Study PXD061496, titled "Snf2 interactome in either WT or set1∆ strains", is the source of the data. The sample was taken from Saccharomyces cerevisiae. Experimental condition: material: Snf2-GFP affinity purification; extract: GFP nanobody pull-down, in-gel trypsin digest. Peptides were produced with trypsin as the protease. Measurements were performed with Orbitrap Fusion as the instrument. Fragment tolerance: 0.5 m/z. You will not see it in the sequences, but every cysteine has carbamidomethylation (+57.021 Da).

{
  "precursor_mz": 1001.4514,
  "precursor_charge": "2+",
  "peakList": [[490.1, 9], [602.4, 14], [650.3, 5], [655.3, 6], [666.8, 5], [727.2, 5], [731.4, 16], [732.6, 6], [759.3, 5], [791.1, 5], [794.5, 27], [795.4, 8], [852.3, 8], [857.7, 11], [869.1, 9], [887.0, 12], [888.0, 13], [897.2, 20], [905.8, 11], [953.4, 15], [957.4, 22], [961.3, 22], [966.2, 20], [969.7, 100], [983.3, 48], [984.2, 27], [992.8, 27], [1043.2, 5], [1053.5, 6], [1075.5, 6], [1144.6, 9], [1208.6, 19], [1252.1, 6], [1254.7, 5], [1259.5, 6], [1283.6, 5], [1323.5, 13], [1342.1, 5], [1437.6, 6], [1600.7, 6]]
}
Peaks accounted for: {"y4+": 602.4, "y5+": 731.4, "y9+": 1208.6, "y10+": 1323.5, "y11+": 1437.6, "y12+": 1600.7, "y14++": 887.0, "b7+": 794.5, "precursor-H2O++": 992.8, "b7+ isotope": 795.4}
Peptide call: KTATYNDNM[Oxidation]SEEQWLR [firm]
Molecular formula: C84H128N24O31S; Theoretical neutral mass: 2000.8898 Da; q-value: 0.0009; Protein: Transcription regulatory protein SNF2 (SNF2, P22082); Protein positions: 1355-1370; Protein's organism: Saccharomyces cerevisiae; Residues the ladder does not order: K1-T2, A3-T4, N8-E11, Q13-R16